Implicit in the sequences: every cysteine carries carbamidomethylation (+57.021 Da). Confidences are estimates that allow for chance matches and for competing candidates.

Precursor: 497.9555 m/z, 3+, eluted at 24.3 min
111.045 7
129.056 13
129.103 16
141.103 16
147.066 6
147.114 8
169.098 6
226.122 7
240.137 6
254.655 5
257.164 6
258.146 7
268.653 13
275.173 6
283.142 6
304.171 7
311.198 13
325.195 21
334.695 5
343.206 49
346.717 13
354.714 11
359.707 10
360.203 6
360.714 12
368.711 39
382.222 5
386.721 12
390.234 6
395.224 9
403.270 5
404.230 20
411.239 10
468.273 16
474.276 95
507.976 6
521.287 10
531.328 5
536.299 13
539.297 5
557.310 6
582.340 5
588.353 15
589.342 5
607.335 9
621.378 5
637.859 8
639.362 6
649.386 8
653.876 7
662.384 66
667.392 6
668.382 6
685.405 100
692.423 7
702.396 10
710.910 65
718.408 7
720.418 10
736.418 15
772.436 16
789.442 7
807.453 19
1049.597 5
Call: APGRPQLSPGQKQK (confidence 99%)
Modifications: none | Molecular formula: C64H110N22O19 | Mass error: +8.6 ppm | Matched intensity: 71% | Backbone bonds with an ion: 12 of 13 | From protein: Neutrophil cytosol factor 2 (NCF2, P19878) | Protein's organism: Homo sapiens | Order not shown by the fragments: P5-Q6
Ions assigned: 129.10 y1-H2O, 141.10 a2, 147.11 y1, 169.10 b2, 226.12 b3, 257.16 y2-H2O, 258.15 y2-NH3, 275.17 y2, 283.14 PGQ internal, 304.17 b6 2+, 334.70 y6-NH3 2+, 343.21 y6 2+, 360.71 b7 2+, 382.22 b4, 386.72 y7 2+, 395.22 b8-H2O 2+, 403.27 y3, 404.23 b8 2+, 411.24 PGQK internal, 474.28 y13 3+, 531.33 y4, 536.30 PGRPQ internal, 539.30 PGQKQ internal, 588.35 y5, 607.34 b6, 649.39 PGRPQL internal, 653.88 y12-NH3 2+, 662.38 y12 2+, 668.38 y6-NH3, 685.41 y6, 692.42 a7, 710.91 y13 2+, 720.42 b7, 772.44 y7, 789.44 b8-H2O, 807.45 b8

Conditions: Source organism: Homo sapiens. Proteins were cut into peptides with trypsin. Precursors were fragmented using HCD.